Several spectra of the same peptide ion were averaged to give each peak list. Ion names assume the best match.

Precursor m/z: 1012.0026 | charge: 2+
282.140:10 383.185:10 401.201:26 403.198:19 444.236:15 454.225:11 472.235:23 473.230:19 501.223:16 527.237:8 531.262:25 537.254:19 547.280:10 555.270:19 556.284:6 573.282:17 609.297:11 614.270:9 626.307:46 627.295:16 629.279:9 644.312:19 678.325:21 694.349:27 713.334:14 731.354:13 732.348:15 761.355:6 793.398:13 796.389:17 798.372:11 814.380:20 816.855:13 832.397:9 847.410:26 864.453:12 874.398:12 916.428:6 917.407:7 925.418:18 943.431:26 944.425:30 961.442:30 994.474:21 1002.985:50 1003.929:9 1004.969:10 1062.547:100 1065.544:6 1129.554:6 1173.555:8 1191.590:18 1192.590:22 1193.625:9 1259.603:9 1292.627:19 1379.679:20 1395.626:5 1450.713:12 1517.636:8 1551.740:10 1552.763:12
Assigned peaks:
y5+ 547.280
y6+ 694.349
y7+ 793.398
y8+ 864.453
y10+ 1062.547
y11+ 1191.590
y12+ 1292.627
y13+ 1379.679
y14+ 1450.713
y15+ 1551.740
y17++ 847.410
b4+ 401.201
b5+ 472.235
b6+ 573.282
b7+ 644.312
b8+ 731.354
b9+ 832.397
b10+ 961.442
y11-H2O+ 1173.555
b4-H2O+ 383.185
b5-H2O+ 454.225
b6-H2O+ 555.270
b7-H2O+ 626.307
b8-H2O+ 713.334
b9-H2O+ 814.380
b10-H2O+ 943.431
a5+ 444.236
precursor-H2O++ 1002.985
b10-H2O+ M+1 944.425
y11+ M+1 1192.590
y15+ M+1 1552.763
Suggested sequence: ETVAATASTEPTAVFTDVGR, firm, 99%
Modifications: none; Chemical formula: C86H139N23O33; Monoisotopic mass: 2021.9906 Da; Bonds covered: 12 of 19; Residues whose order the peaks leave open: E1-V3, P11-T12, T16-R20

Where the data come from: The sample analysed here came from Zea mays. Acquired with CID fragmentation.